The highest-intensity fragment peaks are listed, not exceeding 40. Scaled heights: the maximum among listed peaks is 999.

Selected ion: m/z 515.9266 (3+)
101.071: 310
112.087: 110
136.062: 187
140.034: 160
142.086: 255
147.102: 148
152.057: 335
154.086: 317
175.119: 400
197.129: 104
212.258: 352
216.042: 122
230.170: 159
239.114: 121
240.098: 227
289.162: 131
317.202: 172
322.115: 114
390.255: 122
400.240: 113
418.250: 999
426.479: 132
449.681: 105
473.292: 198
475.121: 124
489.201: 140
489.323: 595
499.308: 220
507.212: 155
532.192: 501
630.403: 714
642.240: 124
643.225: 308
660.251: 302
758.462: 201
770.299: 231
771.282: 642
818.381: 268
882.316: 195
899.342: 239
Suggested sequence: (+229.16)-STVLQQQY(+79.97)NR, firm, 99%
Error: +1.8 ppm
Intensity explained: 64%
Bonds covered: 8 of 9
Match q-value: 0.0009
Source protein: Talin-1 (TLN1, Q9Y490)
Protein positions: 429-438
Observed mass: 1544.758 Da
Stretches of unproven order: V3-L4
Explained peaks: 101.07 is immonium Q, 112.09 is immonium R-17, 175.12 is y1, 216.04 is immonium Y(ph), 230.17 is whole tag, 289.16 is y2, 317.20 is b1, 322.12 is y4-17^2+, 390.26 is a2, 400.24 is b2-18, 418.25 is b2, 489.32 is a3, 499.31 is b3-18, 532.19 is y3, 630.40 is b4, 642.24 is y4-18, 643.23 is y4-17, 660.25 is y4, 758.46 is b5, 771.28 is y5-17, 899.34 is y6-17

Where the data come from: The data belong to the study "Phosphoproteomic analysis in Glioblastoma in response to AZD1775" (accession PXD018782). The specimen is from Homo sapiens. Experimental condition: strain: patient-derived xenograft line GBM22; material: glioblastoma xenograft tumour tissue; health: glioblastoma; method: TMT6plex labelling. Protease for the digest: trypsin. Fragmentation | HCD.